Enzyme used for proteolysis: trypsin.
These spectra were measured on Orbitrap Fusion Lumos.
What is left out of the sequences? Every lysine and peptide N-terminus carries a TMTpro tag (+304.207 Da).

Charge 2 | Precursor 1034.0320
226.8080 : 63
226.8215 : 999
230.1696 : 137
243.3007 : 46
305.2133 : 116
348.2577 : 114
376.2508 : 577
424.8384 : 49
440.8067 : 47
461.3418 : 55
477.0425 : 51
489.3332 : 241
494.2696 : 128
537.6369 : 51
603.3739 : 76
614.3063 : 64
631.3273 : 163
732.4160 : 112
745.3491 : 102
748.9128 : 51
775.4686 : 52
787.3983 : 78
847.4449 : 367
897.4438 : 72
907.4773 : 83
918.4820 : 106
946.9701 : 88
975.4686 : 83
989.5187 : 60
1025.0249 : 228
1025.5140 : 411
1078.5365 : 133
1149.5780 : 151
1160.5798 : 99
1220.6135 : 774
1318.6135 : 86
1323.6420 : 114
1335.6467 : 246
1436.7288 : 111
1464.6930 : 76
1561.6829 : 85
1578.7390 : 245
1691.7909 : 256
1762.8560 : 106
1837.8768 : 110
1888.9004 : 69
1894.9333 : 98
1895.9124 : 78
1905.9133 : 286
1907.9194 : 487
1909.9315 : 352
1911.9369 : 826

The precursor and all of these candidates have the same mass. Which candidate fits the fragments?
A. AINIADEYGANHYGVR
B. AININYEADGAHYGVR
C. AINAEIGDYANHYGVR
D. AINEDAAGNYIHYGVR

Option D: AINEDAAGNYIHYGVR.

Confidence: 0.99
Fragment annotation: 494.2696 = y4 | 631.3273 = y5 | 907.4773 = y7 | 1078.5365 = y9 | 1149.5780 = y10 | 1220.6135 = y11 | 1335.6467 = y12 | 1464.6930 = y13 | 1578.7390 = y14 | 1691.7909 = y15 | 376.2508 = b1 | 489.3332 = b2 | 603.3739 = b3 | 732.4160 = b4 | 847.4449 = b5 | 918.4820 = b6 | 989.5187 = b7 | 1160.5798 = b9 | 1323.6420 = b10 | 1436.7288 = b11 | 787.3983 = b12++ | 897.4438 = b14++ | 946.9701 = b15++ | 614.3063 = y5-NH3 | 1318.6135 = y12-NH3 | 1561.6829 = y14-NH3 | 348.2577 = a1 | 461.3418 = a2 | 1025.0249 = parent-H2O++ | 1025.5140 = parent-NH3++ | 305.2133 = whole tag